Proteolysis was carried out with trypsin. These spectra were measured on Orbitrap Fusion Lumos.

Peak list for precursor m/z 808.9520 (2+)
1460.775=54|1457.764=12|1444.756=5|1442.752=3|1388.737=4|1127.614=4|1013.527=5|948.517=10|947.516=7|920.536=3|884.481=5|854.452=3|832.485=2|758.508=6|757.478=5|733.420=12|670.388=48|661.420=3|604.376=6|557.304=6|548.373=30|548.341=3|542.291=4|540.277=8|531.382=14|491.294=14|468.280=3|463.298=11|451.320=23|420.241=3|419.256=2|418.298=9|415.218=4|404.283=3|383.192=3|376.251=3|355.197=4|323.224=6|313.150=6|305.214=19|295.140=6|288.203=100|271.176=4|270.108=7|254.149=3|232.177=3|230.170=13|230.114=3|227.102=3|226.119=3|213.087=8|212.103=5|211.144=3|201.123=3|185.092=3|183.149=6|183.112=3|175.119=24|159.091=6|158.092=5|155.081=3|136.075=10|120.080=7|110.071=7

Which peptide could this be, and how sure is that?
[TMTpro]-WLEVDIGPDIR
Confidence: 99%
Could also be: nothing close

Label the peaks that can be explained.
internal GP = 155.081; y1-NH3 = 158.092; imm. W = 159.091; y1 = 175.119; internal PD-CO = 185.092; internal PD = 213.087; internal GPD = 270.108; y2-NH3 = 271.176; y2 = 288.203; cleaved tag = 305.214; internal DIGP = 383.192; a1 = 463.298; b1 = 491.294; y5-NH3 = 540.277; y5 = 557.304; b2 = 604.376; y6 = 670.388; b3 = 733.420; b4 = 832.485; y8 = 884.481; b5 = 947.516; y9 = 1013.527